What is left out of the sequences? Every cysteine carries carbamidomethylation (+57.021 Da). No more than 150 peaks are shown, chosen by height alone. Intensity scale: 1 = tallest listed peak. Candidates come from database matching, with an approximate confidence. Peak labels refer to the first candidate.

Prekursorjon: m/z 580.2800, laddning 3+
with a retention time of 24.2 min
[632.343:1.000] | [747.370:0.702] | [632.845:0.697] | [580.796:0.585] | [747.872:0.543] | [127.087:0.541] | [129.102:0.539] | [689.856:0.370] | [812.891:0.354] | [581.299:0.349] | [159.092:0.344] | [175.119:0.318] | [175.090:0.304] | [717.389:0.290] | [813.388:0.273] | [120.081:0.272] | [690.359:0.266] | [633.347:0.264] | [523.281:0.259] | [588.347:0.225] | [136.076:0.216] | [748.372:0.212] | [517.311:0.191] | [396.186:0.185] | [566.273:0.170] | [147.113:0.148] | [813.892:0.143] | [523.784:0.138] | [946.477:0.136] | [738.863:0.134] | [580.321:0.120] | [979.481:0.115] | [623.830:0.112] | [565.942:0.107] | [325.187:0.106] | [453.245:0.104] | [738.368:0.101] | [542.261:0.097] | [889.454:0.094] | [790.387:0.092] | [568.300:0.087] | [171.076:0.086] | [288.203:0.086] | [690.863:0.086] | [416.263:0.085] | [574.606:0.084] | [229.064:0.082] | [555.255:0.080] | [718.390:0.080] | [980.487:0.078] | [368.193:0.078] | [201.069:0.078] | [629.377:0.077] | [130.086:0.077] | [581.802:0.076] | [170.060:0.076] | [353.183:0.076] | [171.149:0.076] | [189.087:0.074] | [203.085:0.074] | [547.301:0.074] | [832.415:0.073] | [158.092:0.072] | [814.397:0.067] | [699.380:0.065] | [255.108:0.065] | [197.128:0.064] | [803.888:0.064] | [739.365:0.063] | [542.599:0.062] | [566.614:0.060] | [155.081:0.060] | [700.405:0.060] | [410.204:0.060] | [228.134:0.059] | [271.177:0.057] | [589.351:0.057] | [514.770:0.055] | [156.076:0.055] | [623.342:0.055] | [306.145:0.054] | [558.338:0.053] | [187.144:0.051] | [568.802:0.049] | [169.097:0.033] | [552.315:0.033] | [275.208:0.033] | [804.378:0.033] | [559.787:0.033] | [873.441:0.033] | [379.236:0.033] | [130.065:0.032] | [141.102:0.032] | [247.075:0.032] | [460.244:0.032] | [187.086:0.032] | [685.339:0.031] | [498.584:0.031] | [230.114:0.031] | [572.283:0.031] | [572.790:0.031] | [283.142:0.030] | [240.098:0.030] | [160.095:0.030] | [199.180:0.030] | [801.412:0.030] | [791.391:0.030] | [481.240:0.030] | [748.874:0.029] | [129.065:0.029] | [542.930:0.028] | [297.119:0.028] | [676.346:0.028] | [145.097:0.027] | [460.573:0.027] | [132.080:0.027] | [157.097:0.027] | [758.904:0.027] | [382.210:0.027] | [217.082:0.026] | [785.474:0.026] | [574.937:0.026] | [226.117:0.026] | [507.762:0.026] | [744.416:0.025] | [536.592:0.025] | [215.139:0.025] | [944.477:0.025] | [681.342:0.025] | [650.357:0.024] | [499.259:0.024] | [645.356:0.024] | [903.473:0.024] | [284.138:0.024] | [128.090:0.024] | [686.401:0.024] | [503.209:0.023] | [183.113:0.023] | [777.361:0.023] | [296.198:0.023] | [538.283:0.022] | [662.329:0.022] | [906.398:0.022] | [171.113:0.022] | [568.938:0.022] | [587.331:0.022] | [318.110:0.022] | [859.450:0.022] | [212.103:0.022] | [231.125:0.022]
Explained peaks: 120.081 (immonium F), 158.092 (y1-NH3), 175.119 (y1), 212.103 (TQ-H2O internal), 230.114 (TQ internal), 247.075 (MD internal), 271.177 (y2-NH3), 288.203 (y2), 416.263 (y3), 460.244 (y11^3+), 481.240 (y8-H2O^2+), 498.584 (y12^3+), 503.209 (b8-NH3^2+), 517.311 (y4), 542.261 (y13^3+), 542.599 (y13^3+ iso1), 542.930 (y13^3+ iso2), 547.301 (DKRF internal), 559.787 (y9-NH3^2+), 568.300 (y9^2+), 568.802 (y9^2+ iso1), 574.606 (parent-NH3^3+), 574.937 (parent-NH3^3+ iso1), 588.347 (y5), 589.351 (y5 iso1), 623.342 (y10-H2O^2+), 623.830 (y10-NH3^2+), 632.343 (y10^2+), 632.845 (y10^2+ iso1), 633.347 (y10^2+ iso2), 681.342 (y11-NH3^2+), 689.856 (y11^2+), 690.359 (y11^2+ iso1), 690.863 (y11^2+ iso2), 699.380 (y6-H2O), 717.389 (y6), 718.390 (y6 iso1), 738.368 (y12-H2O^2+), 738.863 (y12-NH3^2+), 739.365 (y12-NH3^2+ iso1), 747.370 (y12^2+), 747.872 (y12^2+ iso1), 748.372 (y12^2+ iso2), 748.874 (y12^2+ iso3), 803.888 (y13-H2O^2+), 804.378 (y13-NH3^2+), 812.891 (y13^2+), 813.388 (y13^2+ iso1), 813.892 (y13^2+ iso2), 814.397 (y13^2+ iso3), 832.415 (y7), 979.481 (y8), 980.487 (y8 iso1)
Call: (carb)-AMDDKRFDEATQLR
Confidence in the match: 99%
Other contenders: none found
Modifications: carbamylation on the N-terminus
Molecular formula: C71H115N23O26S
Precursor error: +4.4 ppm
Share of listed intensity explained: 52%
Bonds covered: 13 of 13
Source protein: ATP-dependent 6-phosphofructokinase, liver type (PFKL, P17858)
Organism: Homo sapiens
Order taken from the database: none

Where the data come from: Source species: Homo sapiens. Conditions of this sample: material: lung tissue; clinical group: lung squamous cell carcinoma tumor; method: label-free LC-MS/MS, Q Exactive, basic reversed-phase fractionation; fraction: bRPLC fraction 06. Proteins were subjected to digestion with trypsin. The data were collected using HCD fragmentation.